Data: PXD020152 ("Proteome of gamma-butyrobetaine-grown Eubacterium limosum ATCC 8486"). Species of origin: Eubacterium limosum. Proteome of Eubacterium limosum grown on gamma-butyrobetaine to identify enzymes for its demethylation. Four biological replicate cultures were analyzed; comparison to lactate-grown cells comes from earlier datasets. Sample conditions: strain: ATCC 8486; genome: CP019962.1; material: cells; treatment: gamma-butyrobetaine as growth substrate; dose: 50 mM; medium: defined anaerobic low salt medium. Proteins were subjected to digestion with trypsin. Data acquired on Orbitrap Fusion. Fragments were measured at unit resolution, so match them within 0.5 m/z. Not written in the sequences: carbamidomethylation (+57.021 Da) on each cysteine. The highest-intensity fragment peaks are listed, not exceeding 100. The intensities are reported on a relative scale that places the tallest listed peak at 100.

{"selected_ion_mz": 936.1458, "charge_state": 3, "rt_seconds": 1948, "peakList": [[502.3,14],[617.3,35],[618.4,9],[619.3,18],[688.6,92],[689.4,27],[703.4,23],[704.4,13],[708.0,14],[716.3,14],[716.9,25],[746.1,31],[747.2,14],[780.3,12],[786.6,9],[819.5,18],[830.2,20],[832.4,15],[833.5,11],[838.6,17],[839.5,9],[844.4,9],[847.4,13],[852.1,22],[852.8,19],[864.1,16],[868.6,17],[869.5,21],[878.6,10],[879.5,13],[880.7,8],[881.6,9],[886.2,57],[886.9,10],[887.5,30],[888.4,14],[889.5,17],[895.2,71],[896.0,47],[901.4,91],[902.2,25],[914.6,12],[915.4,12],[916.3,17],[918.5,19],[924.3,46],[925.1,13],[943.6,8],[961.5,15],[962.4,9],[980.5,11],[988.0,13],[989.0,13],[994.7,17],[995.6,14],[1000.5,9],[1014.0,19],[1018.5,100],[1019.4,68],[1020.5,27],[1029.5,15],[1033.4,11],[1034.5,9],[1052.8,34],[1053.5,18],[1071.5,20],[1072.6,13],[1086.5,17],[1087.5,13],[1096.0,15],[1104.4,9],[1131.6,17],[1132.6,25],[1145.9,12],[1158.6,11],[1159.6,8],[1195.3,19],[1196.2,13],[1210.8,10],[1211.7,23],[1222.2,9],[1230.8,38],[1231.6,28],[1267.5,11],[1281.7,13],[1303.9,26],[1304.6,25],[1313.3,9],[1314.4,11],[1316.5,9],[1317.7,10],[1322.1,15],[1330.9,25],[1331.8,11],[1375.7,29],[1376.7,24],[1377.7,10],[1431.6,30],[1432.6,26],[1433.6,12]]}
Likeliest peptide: TVGQGTFKPLEGTDPFIGEEGEVATVK
Confidence: confident, 99%
Calculated mass: 2805.4073 Da
Error: +3.0 ppm
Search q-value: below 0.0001
Order taken from the database: T1-V2, G3-K8, G12-T13, P15-F16, G21-V23, T25-V26
Annotated peaks: 688.6: y13++, 703.4: y7+, 704.4: y7+ iso1, 716.3: b14++, 746.1: y14++, 819.5: b8+, 832.4: y8+, 838.6: b16++, 886.2: b17-H2O++, 889.5: y17++, 895.2: b17++, 916.3: b9+, 961.5: y9+, 962.4: y9+ iso1, 988.0: b19++, 994.7: y19++, 1018.5: y10+, 1019.4: y10+ iso1, 1029.5: b10+, 1052.8: b20++, 1131.6: y11+, 1158.6: b11+, 1159.6: b11+ iso1, 1195.3: b23++, 1230.8: b24++, 1303.9: y25++, 1316.5: b13+, 1330.9: b26++, 1375.7: y13+, 1376.7: y13+ iso1, 1431.6: b14+, 1432.6: b14+ iso1